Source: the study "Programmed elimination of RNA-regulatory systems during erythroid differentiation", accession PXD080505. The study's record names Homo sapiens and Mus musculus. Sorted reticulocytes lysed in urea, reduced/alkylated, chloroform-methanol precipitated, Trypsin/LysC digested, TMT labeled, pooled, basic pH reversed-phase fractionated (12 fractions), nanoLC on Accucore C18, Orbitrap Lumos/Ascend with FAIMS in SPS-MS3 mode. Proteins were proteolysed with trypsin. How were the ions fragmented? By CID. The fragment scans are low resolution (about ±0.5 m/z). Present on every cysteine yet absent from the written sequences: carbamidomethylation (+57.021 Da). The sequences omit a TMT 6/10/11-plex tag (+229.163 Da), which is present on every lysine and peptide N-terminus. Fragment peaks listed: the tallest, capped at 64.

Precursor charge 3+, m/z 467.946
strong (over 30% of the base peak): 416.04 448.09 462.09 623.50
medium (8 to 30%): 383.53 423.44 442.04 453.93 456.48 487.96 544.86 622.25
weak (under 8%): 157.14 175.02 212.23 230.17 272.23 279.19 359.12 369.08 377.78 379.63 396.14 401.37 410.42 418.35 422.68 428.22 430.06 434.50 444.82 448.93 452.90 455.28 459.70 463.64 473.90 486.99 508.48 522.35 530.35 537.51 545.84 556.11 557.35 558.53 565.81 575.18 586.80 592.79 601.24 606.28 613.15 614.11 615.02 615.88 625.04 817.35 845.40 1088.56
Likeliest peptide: EKEERPR
Confidence: strong
PTMs: only the fixed ones
Calculated monoisotopic mass: 1400.8142 Da
Intensity explained: 27%
Cleavages seen: 4 of 6
Measured neutral mass: 1400.816 Da
Assigned peaks: 157.14: y1-H2O, 272.23: y2, 279.19: y4++, 359.12: b1, 423.44: b3++, 428.22: y3, 462.09: p-H2O+++, 487.96: b4++, 522.35: y6++, 557.35: y4, 558.53: y4 isotope, 565.81: b5++, 845.40: b3